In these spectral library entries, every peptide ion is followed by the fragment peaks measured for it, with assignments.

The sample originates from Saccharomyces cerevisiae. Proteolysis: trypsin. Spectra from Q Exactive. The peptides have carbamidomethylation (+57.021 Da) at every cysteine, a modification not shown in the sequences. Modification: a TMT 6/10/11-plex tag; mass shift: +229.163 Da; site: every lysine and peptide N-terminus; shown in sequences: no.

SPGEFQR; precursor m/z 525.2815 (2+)
112.087 (13.21) (R-NH3 immonium)
115.087 (4.51)
116.071 (10.76)
120.081 (58.04) (F immonium)
154.061 (5.36)
155.082 (5.84) (PG internal)
158.093 (14.20) (y1-NH3)
159.092 (22.33)
165.103 (5.39)
173.150 (11.71)
175.119 (56.62) (y1)
176.160 (6.88)
186.153 (8.91)
188.160 (7.32)
230.171 (100.00) (cleaved tag)
262.661 (4.24)
268.141 (4.96)
269.125 (8.93)
276.135 (7.97) (FQ internal)
276.659 (5.20)
284.125 (20.90) (PGE internal)
286.151 (8.55) (y2-NH3)
287.192 (4.76)
289.208 (21.79) (a1)
303.178 (4.59) (y2)
317.203 (40.29) (b1)
345.198 (6.95)
367.230 (5.77)
376.276 (17.25)
403.198 (5.76)
416.194 (6.69)
424.252 (4.52)
431.193 (11.43) (PGEF internal)
433.221 (6.47) (y3-NH3)
446.245 (6.09)
448.220 (4.68)
450.247 (20.24) (y3)
471.277 (21.38) (b3)
505.320 (7.03)
510.278 (4.86)
552.311 (5.33)
559.252 (7.22) (PGEFQ internal)
572.326 (23.82) (a4)
576.279 (4.85)
600.320 (74.07) (b4)
619.362 (5.62)
636.311 (7.43) (y5)
673.332 (6.17)
674.358 (4.55)
705.437 (5.33)
716.338 (18.53) (y6-NH3)
719.393 (14.77) (a5)
733.364 (48.39) (y6)
747.389 (20.21) (b5)
820.396 (15.59)
820.461 (4.48)
877.420 (9.55)
891.432 (12.84)
891.504 (9.74)
892.432 (17.72)
892.500 (10.50)
893.434 (20.08)
894.444 (43.44)
894.514 (10.65)
Certainty: confident

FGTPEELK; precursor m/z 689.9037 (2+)
110.072 (4.82)
112.087 (3.20)
120.081 (8.94) (F immonium)
136.076 (5.82)
158.093 (3.60)
173.092 (3.47)
173.150 (4.65)
175.120 (8.79)
176.160 (7.86)
186.153 (3.59)
188.160 (12.60)
228.509 (11.80)
229.168 (3.17)
230.171 (100.00) (cleaved tag)
233.129 (10.44)
245.114 (4.84)
248.182 (3.04)
261.125 (5.40)
270.109 (3.31)
301.208 (3.46)
315.261 (6.03)
331.219 (5.43)
343.255 (4.55)
344.215 (8.23)
349.244 (10.76) (a1)
356.147 (2.98) (PEE internal)
359.214 (3.80)
376.277 (34.47) (y1)
377.240 (8.70) (b1)
429.304 (3.70)
430.288 (3.51)
434.261 (6.67) (b2)
457.299 (3.57)
463.310 (3.08)
489.362 (14.74) (y2)
491.281 (3.15)
507.314 (9.54) (a3)
535.310 (10.48) (b3)
545.315 (3.12)
546.319 (3.35)
558.349 (4.77)
559.300 (3.21)
576.359 (4.83)
588.431 (5.02)
593.343 (7.60)
618.403 (5.63) (y3)
619.347 (10.57)
677.317 (3.48)
747.446 (3.06) (y4)
761.408 (4.42) (b5)
789.386 (4.61)
790.387 (10.44)
844.501 (17.25) (y5)
889.460 (2.93)
890.452 (11.71) (b6)
945.546 (3.72) (y6)
1002.571 (10.14) (y7)
1003.535 (3.13) (b7)
1035.565 (3.02)
1149.641 (5.98)
1176.652 (3.86)
1202.668 (5.00)
1220.680 (22.23)
1221.680 (27.23)
Certainty: confident

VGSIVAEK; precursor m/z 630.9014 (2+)
110.072 (6.35)
173.150 (6.54)
175.120 (2.86)
175.157 (3.75)
176.160 (8.61)
186.153 (4.70)
188.160 (9.55)
229.167 (2.51)
230.171 (100.00) (cleaved tag)
247.197 (2.61)
248.182 (2.57)
273.213 (4.87)
301.245 (9.74) (a1)
316.219 (6.57)
329.240 (8.33) (b1)
344.214 (22.36)
345.198 (19.22)
376.277 (44.00) (y1)
386.261 (3.95) (b2)
429.303 (7.02)
430.287 (5.01)
445.299 (3.84) (a3)
457.298 (7.48)
458.283 (6.67)
463.309 (6.85)
473.293 (12.61) (b3)
473.328 (4.16)
475.345 (15.29)
505.320 (8.14) (y2)
558.382 (6.86) (a4)
572.326 (24.80)
574.414 (19.27)
576.356 (12.86) (y3)
576.393 (2.83)
586.378 (11.97) (b4)
592.352 (2.68)
615.368 (2.62)
621.883 (2.35)
622.368 (5.03)
675.425 (9.44) (y4)
685.449 (12.32) (b5)
687.353 (52.25)
689.441 (14.79)
737.369 (5.11)
756.484 (7.44) (b6)
758.426 (3.45)
786.421 (21.52)
788.511 (2.87) (y5)
802.489 (4.86)
803.492 (9.15)
804.468 (9.26)
875.542 (2.67) (y6)
885.490 (11.91)
903.501 (3.11)
916.577 (3.18)
917.550 (6.53)
932.564 (12.63) (y7)
1031.598 (8.12)
1085.609 (6.08)
1102.638 (25.75)
1103.635 (30.81)
1104.657 (9.65)
1105.665 (16.70)
1106.654 (13.57)
Certainty: confident